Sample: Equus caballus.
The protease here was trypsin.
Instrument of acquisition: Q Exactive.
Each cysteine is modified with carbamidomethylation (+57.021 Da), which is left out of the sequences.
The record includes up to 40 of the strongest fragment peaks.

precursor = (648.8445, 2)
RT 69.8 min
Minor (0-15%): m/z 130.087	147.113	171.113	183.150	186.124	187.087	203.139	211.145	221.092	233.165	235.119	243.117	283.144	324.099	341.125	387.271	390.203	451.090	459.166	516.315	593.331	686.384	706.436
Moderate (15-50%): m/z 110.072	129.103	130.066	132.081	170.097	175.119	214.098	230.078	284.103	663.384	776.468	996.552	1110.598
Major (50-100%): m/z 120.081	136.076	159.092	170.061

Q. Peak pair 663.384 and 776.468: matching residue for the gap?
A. The gap is 113.084, which matches leucine or isoleucine (L/I), residue mass 113.084.

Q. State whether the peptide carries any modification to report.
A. No.

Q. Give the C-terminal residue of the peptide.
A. Arginine, written R.

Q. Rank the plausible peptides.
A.
1. WNGYLFELVR, 0.99

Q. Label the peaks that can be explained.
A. y1 = 175.12; y3 = 387.27; y4 = 516.32; y5 = 663.38; y6 = 776.47; y8 = 996.55; y9 = 1110.60; b2-NH3 = 284.10; b3-NH3 = 341.13; internal GY = 221.09; internal LFE = 390.20; imm F = 120.08; imm Y = 136.08; imm W = 159.09